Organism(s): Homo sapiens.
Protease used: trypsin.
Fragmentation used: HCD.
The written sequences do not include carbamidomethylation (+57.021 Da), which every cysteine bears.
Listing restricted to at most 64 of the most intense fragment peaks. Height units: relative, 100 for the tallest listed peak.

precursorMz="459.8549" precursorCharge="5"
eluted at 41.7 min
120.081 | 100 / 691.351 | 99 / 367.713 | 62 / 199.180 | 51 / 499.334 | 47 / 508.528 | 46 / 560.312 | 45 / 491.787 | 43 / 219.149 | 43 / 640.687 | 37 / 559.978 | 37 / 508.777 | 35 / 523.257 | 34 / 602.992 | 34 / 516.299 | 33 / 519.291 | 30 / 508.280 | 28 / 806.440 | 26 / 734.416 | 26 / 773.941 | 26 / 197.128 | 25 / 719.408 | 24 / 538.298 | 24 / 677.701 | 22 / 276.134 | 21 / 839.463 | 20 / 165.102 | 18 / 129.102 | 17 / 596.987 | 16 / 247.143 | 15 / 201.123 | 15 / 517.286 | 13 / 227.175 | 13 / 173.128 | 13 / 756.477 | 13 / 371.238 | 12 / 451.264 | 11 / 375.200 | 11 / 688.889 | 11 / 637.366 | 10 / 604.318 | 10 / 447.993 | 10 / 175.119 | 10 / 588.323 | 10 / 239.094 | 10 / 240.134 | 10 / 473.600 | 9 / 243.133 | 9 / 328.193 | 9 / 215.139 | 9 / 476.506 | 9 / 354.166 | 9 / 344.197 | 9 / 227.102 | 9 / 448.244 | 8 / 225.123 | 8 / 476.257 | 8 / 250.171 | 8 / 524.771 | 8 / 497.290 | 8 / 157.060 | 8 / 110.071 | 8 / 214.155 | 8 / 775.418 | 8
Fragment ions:
- 499.334: y4
- 250.171: y4^2+
- 756.477: y6
- 491.787: y8^2+
- 328.193: y8^3+
- 560.312: y9^2+
- 688.889: y11^2+
- 497.290: y12^3+
- 773.941: y13^2+
- 516.299: y13^3+
- 839.463: y14^2+
- 559.978: y14^3+
- 602.992: y15^3+
- 640.687: y16^3+
- 247.143: b2
- 375.200: b3
- 129.102: y1-H2O
- 219.149: a2
- 371.238: int. LTR
- 110.071: imm(H)
- 120.081: imm(F)
Shortlist: {"VFQLEMGLTRHPEEKPVRK picked at isotope +1": "90%"}
Modified residues: none; Molecular formula: C102H168N30O28S; Monoisotopic mass: 2293.2365 Da; Intensity explained: 41%; Bonds covered: 11 of 18; Protein match: Chondroitin sulfate N-acetylgalactosaminyltransferase 2 (CSGALNACT2, Q8N6G5); Residues: 156-174; Measured neutral mass: 2294.238 Da (M+1 peak); Order not shown by the fragments: V1-F2, T9-R10, P12-E13, E14-K15, P16-K19